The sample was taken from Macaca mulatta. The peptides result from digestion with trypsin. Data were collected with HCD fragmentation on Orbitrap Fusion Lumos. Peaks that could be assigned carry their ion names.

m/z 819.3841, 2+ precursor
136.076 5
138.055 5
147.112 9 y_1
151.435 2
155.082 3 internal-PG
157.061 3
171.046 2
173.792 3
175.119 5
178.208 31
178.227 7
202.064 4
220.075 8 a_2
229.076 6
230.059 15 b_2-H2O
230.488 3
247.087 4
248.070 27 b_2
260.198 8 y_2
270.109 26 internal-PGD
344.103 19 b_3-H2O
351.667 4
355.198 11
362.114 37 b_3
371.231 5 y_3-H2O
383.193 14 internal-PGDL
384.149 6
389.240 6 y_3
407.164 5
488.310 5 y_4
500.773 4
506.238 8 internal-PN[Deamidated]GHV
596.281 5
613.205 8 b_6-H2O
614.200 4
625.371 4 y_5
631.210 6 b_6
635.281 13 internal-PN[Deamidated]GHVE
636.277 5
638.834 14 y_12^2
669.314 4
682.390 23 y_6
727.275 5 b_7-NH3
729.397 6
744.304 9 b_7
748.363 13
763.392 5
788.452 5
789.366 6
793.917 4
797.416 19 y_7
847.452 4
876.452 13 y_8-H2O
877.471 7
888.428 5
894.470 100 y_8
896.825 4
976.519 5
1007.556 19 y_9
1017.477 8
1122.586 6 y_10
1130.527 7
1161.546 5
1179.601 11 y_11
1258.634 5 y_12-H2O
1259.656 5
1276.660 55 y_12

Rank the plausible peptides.
1. C[Carbamidomethyl]SNPGDLPN[Deamidated]GHVEIK (99%)

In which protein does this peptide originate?
C4b-binding protein alpha chain (EGK_01711, G7MEQ0), residues 186 to 200 (other genes whose proteins hold it: 1).

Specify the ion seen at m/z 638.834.
m/z 638.834 corresponds to y_12^2, i.e. the last 12 residues (PGDLPNGHVEIK), charge 2+.

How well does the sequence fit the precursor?
The m/z should be 819.3830 in theory, so the error is +1.3 ppm.

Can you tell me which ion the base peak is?
The identity of the m/z 894.470 peak is y_8: the last 8 residues (PNGHVEIK), charge 1+.